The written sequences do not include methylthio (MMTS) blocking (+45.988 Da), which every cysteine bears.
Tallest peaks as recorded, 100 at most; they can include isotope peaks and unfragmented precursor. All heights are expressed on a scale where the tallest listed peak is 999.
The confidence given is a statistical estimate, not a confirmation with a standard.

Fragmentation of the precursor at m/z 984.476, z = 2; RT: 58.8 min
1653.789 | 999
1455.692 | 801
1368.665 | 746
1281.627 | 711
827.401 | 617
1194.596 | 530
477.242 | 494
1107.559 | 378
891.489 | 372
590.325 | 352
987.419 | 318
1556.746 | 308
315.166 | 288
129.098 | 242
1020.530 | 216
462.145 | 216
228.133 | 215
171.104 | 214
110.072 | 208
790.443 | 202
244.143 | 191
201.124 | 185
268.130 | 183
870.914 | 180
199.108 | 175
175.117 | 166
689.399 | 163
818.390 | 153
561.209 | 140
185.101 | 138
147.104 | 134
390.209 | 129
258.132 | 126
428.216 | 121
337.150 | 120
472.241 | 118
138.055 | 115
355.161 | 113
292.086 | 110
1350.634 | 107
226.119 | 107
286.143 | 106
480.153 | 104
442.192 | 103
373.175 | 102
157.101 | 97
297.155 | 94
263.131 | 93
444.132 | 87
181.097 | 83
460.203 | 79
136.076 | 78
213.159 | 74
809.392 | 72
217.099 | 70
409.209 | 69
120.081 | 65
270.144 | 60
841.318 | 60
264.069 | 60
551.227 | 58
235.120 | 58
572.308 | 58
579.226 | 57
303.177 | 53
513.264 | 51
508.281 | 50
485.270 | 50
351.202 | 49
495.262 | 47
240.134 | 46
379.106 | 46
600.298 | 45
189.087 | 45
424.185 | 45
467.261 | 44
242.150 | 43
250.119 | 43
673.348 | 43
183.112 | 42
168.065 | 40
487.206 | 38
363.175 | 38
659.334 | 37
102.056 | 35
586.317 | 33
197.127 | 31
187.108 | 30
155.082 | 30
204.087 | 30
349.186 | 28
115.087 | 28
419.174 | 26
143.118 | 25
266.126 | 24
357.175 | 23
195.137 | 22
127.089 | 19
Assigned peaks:
175.117: y1
303.177: y3
390.209: y4
477.242: y5
590.325: y6
689.399: y7
790.443: y8
891.489: y9
1020.530: y10
1107.559: y11
1194.596: y12
1281.627: y13
1368.665: y14
1455.692: y15
1556.746: y16
1653.789: y17
827.401: y17^2+
870.914: y18^2+
228.133: b3
315.166: b4
513.264: b6
600.298: b7
572.308: y6-H2O
1350.634: y14-H2O
818.390: y17-H2O^2+
297.155: b4-H2O
485.270: a6
181.097: internal PT-H2O
183.112: internal IS-H2O
189.087: internal TS
199.108: internal PT
201.124: internal IS
213.159: internal VI
419.174: internal SETT
460.203: internal PTSSS
102.056: Imm-E
Proposed peptide: GGISPTSSSSSETTVISSGAR
Posterior probability: 99%
Modified residues: none; Order taken from the database: G1-I3, G19-A20

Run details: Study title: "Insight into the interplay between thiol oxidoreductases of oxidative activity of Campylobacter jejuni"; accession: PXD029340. The sample was obtained from Campylobacter jejuni subsp. jejuni 81116. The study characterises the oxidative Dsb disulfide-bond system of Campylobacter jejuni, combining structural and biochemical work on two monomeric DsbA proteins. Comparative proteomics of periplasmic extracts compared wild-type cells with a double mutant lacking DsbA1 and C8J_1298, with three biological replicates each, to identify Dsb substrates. The sample: strain: 81116; genome: CP000814; material: cells; extract: periplasmic proteins (osmotic shock, TCA precipitation); medium: BHI with 5% fetal bovine serum; time: 16-18 h; setting: microaerobic, 37 °C. The proteins had been digested by trypsin. Instrument used: Q Exactive.